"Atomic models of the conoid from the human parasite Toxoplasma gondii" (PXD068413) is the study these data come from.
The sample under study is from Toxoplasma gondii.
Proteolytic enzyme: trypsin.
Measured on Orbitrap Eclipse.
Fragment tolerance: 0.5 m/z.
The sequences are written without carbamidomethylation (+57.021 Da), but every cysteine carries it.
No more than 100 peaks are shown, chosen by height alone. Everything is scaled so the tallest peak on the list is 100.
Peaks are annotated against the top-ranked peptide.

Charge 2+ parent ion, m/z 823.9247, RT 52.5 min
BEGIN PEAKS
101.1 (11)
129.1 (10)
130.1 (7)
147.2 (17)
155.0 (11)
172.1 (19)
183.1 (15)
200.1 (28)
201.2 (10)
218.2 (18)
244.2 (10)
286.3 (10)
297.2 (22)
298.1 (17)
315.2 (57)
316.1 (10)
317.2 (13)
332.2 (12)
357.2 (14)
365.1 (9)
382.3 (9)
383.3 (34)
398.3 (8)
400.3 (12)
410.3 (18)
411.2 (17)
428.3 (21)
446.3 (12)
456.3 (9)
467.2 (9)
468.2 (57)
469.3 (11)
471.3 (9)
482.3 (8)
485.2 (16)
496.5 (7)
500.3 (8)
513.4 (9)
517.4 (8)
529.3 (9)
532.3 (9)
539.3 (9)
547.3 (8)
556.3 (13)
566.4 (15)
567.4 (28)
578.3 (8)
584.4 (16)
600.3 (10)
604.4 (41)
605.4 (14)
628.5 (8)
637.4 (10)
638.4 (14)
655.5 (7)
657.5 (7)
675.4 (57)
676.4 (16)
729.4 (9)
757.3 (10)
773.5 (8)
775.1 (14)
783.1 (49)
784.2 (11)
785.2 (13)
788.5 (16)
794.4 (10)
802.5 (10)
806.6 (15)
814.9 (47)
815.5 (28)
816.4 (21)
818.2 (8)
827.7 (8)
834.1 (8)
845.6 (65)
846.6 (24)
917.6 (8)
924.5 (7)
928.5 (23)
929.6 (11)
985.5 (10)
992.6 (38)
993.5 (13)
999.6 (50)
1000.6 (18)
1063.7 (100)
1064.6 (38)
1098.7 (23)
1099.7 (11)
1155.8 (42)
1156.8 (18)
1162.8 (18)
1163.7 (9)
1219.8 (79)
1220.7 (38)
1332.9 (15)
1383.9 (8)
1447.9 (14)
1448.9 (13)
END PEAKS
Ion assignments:
m/z 101.1: a1
m/z 129.1: y1-H2O
m/z 147.2: y1
m/z 172.1: a2
m/z 183.1: b2-NH3
m/z 200.1: b2
m/z 218.2: y2
m/z 297.2: b3-H2O
m/z 315.2: b3
m/z 317.2: y3
m/z 400.3: a4
m/z 410.3: b4-H2O
m/z 428.3: b4
m/z 446.3: y4
m/z 467.2: b5-H2O
m/z 468.2: b5-NH3
m/z 469.3: b5-NH3 13C
m/z 485.2: b5
m/z 547.3: y5
m/z 556.3: a6
m/z 566.4: b6-H2O
m/z 567.4: b6-NH3
m/z 584.4: b6
m/z 604.4: y6
m/z 605.4: y6 13C
m/z 637.4: b7-H2O
m/z 638.4: b7-NH3
m/z 655.5: b7
m/z 657.5: y7-H2O
m/z 675.4: y7
m/z 676.4: y7 13C
m/z 788.5: y8
m/z 802.5: b8
m/z 814.9: prec-H2O^2+
m/z 827.7: y9-H2O
m/z 845.6: y9
m/z 846.6: y9 13C
m/z 992.6: y10
m/z 993.5: y10 13C
m/z 1063.7: y11
m/z 1064.6: y11 13C
m/z 1162.8: y12
m/z 1163.7: y12 13C
m/z 1219.8: y13
m/z 1220.7: y13 13C
m/z 1332.9: y14
m/z 1447.9: y15
m/z 1448.9: y15 13C
ID: QADIGVAM[Oxidation]GIAGTEVAK, probability 99%
Precursor mass error: +0.2 ppm | Matched intensity: 62% | Bonds covered: 15 of 16 | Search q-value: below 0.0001